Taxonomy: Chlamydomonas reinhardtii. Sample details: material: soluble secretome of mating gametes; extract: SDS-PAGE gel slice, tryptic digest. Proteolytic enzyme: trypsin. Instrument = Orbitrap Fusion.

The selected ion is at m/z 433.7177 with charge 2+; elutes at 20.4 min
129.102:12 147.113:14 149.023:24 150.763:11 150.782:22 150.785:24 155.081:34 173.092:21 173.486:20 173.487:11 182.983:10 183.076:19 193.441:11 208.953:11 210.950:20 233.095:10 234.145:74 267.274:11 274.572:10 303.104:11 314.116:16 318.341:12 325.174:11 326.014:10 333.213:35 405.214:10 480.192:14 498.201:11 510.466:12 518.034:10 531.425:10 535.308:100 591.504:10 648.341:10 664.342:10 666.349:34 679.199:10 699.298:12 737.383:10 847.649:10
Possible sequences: {"EAMTTVSK": "near certain, 99%"}
PTMs: none | Molecular formula: C35H63N9O14S | Theoretical neutral mass: 865.4215 Da | Error: -0.8 ppm | Intensity explained: 48% | Species: Chlamydomonas reinhardtii | Measured neutral mass: 865.421 Da | Order not fixed by the main ion series: none
Peak annotations: 129.102 y1-H2O, 147.113 y1, 173.092 a2, 183.076 b2-H2O, 233.095 int. MT, 234.145 y2, 314.116 b3-H2O, 333.213 y3, 535.308 y5, 648.341 y6-H2O, 666.349 y6, 737.383 y7